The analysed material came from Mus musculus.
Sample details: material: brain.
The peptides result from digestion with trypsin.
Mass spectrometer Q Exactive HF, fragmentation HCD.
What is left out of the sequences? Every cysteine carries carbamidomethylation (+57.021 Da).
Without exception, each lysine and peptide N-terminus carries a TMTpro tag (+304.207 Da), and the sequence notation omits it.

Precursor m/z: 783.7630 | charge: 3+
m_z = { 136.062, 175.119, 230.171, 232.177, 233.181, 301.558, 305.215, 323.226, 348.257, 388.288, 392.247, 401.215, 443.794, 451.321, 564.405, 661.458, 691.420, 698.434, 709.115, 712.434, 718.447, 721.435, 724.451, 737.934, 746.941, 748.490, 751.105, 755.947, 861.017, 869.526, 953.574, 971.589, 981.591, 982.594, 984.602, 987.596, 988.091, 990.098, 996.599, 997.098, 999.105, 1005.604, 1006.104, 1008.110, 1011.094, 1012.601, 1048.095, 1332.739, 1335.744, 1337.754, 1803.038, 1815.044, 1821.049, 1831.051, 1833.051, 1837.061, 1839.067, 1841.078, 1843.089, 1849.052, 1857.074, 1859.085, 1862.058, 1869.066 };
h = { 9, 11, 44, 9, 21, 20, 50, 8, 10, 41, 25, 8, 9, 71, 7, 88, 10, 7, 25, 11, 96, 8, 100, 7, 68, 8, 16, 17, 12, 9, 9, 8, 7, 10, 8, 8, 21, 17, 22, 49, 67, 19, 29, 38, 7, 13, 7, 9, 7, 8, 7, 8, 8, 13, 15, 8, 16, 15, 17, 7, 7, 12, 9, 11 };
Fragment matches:
451.32  y1 +K
564.41  y2 +L
661.46  y3 +P
392.25  b1 +S
443.79  y5-98^2
712.43  b8-98^2
751.11  precursor-98^3
305.22  tag ion
Interpretation: SSSSKLS(+79.97)RS(+79.97)PLK - 0.15; alternatively SS(+79.97)SSKLSRS(+79.97)PLK - 0.15; alternatively SSSS(+79.97)KLSRS(+79.97)PLK - 0.10; alternatively SSS(+79.97)SKLSRS(+79.97)PLK - 0.10